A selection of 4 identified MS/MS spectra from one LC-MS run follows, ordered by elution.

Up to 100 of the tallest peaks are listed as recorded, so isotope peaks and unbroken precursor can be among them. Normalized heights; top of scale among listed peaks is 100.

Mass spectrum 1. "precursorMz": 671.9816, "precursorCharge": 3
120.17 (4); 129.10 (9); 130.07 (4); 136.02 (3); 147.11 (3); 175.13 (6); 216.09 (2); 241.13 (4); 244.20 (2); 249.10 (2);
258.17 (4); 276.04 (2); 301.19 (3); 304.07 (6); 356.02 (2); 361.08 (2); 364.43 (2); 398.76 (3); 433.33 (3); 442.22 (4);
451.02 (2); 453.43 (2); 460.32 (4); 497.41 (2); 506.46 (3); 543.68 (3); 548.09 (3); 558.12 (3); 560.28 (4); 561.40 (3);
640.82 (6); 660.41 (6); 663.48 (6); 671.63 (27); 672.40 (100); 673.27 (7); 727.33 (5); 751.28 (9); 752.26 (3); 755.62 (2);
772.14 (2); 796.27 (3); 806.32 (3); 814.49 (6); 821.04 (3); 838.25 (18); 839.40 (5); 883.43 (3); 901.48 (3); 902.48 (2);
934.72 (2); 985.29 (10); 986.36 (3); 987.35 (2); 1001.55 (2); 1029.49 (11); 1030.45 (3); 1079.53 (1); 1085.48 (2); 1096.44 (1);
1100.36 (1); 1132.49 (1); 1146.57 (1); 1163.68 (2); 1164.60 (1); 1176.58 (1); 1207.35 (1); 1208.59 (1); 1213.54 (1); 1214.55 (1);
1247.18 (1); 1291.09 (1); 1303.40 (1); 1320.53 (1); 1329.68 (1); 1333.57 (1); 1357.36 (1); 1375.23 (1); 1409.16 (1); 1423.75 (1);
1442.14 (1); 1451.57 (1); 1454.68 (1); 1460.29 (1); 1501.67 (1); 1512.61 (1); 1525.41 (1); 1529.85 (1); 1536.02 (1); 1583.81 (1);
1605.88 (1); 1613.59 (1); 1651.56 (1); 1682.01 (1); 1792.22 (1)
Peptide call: TRPTTLGSSQFSGSGMDER - 99%
Peak labels: 175.13 is y(1), 304.07 is y(2), 276.04 is y(4) 2+, 751.28 is y(7), 838.25 is y(8), 985.29 is y(9), 258.17 is b(2), 727.33 is b(7), 364.43 is b(7) 2+, 814.49 is b(8), 901.48 is b(9), 451.02 is b(9) 2+, 1029.49 is b(10), 1176.58 is b(11), 1320.53 is b(13), 1096.44 is y(10)-NH3, 241.13 is b(2)-NH3, 883.43 is b(9)-H2O, 442.22 is b(9)-H2O 2+, 506.46 is b(10)-H2O 2+, 120.17 is immonium F, 752.26 is y(7) 13C, 839.40 is y(8) 13C, 902.48 is b(9) 13C, 986.36 is y(9) 13C, 1030.45 is b(10) 13C

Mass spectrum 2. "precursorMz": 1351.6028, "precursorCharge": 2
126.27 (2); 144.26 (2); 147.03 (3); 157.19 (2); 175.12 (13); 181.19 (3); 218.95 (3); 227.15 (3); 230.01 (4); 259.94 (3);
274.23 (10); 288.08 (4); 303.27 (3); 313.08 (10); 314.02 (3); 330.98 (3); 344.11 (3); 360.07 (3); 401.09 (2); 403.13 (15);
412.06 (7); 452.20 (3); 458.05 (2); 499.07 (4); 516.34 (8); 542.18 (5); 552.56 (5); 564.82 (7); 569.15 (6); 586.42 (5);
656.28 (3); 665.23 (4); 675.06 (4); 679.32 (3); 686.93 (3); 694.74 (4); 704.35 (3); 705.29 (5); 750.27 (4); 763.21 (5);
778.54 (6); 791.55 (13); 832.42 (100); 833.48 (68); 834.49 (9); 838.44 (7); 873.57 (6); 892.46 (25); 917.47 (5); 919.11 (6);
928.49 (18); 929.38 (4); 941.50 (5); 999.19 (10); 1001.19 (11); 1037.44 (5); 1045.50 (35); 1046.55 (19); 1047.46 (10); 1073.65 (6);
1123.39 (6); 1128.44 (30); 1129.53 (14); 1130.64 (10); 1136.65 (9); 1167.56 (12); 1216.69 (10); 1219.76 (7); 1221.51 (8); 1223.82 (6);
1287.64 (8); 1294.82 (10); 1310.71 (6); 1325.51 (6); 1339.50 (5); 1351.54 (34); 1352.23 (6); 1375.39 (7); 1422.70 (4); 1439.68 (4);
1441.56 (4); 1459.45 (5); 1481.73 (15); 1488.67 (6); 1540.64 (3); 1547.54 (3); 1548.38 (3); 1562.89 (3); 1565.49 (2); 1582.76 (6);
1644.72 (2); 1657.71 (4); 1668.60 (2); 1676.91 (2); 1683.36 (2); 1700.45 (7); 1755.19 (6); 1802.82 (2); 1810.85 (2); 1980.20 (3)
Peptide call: NDTVSSNSSNNTGNSTTETSSTLEVR - 99%
Peak labels: 175.12 is y(1), 274.23 is y(2), 403.13 is y(3), 516.34 is y(4), 704.35 is y(6), 791.55 is y(7), 1310.71 is y(12), 1481.73 is y(14), 1582.76 is y(15), 1294.82 is y(25) 2+, 230.01 is b(2), 1221.51 is b(12), 157.19 is y(1)-H2O, 313.08 is b(3)-H2O, 303.27 is a(3), 892.46 is y(8) or b(9)

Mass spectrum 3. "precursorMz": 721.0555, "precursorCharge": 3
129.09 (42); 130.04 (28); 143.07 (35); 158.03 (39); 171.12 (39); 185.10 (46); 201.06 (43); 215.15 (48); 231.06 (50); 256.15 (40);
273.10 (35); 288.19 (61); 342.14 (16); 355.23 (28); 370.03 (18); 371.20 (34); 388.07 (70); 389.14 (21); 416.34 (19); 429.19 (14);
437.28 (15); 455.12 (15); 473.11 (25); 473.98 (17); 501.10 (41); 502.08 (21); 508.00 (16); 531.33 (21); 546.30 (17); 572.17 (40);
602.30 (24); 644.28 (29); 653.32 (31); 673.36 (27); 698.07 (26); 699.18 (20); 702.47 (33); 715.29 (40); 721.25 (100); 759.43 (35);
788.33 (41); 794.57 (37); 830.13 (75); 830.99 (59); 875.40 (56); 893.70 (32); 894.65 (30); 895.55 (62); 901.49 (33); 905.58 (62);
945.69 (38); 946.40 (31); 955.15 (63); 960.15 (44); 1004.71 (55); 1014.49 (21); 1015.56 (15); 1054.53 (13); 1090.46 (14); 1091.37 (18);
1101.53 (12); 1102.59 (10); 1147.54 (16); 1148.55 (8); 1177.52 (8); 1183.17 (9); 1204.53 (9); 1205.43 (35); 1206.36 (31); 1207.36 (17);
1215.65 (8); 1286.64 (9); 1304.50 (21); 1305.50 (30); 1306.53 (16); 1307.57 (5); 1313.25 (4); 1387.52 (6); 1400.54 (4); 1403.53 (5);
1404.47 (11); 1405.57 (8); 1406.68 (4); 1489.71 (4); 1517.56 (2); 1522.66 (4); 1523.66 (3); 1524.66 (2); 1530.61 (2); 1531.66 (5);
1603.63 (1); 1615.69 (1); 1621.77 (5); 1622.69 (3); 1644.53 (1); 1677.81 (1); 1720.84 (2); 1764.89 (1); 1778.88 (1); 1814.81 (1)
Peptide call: EIFLRELISNASDAADKLR - 99%
Peak labels: 288.19 is y(2), 416.34 is y(3), 531.33 is y(4), 602.30 is y(5), 673.36 is y(6), 875.40 is y(8), 946.40 is y(9), 1147.54 is y(11), 830.13 is y(15) 2+, 960.15 is y(17) 2+, 901.49 is b(7), 1014.49 is b(8), 508.00 is b(8) 2+, 1101.53 is b(9), 1215.65 is b(10), 1286.64 is b(11), 644.28 is b(11) 2+, 215.15 is a(2), 788.33 is y(7) or b(6), 715.29 is precursor-H2O 3+, 1015.56 is b(8) 13C, 1102.59 is b(9) 13C, 1148.55 is y(11) 13C

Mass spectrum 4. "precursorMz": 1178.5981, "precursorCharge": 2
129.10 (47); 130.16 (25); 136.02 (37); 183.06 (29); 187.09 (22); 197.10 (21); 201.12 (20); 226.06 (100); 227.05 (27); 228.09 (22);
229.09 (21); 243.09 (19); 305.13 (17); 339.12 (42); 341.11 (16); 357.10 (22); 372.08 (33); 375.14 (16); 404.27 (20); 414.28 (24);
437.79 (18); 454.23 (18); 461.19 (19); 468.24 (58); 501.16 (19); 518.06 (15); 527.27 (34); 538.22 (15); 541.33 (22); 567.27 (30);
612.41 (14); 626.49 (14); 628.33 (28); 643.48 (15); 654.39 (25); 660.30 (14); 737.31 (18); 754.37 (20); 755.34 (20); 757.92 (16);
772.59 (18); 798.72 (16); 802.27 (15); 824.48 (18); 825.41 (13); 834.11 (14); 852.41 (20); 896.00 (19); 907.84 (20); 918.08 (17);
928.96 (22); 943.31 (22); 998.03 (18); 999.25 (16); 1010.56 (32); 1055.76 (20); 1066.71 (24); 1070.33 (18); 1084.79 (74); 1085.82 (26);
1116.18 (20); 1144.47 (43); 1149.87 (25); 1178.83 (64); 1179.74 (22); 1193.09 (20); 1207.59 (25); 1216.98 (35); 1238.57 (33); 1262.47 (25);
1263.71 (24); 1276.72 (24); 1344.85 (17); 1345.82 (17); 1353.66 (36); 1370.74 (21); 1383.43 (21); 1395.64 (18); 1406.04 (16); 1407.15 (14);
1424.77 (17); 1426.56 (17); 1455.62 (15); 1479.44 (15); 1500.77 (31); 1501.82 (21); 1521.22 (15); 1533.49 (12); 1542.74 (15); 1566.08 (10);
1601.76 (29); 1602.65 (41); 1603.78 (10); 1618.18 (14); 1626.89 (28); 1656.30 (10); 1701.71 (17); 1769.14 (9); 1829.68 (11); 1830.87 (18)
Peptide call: GMPQIEVTFDIDADGILHVSAK - 99%
Peak labels: 305.13 is y(3), 404.27 is y(4), 541.33 is y(5), 654.39 is y(6), 824.48 is y(8), 1010.56 is y(10), 1238.57 is y(12), 1353.66 is y(13), 1500.77 is y(14), 1601.76 is y(15), 1084.79 is y(20) 2+, 414.28 is b(4), 527.27 is b(5), 755.34 is b(7), 129.10 is y(1)-H2O, 201.12 is y(2)-NH3, 737.31 is b(7)-H2O, 628.33 is a(6), 1501.82 is y(14) 13C

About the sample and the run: Proteins were proteolysed with trypsin. Acquired on Orbitrap Fusion with HCD. The fragment scans are low resolution (about ±0.5 m/z).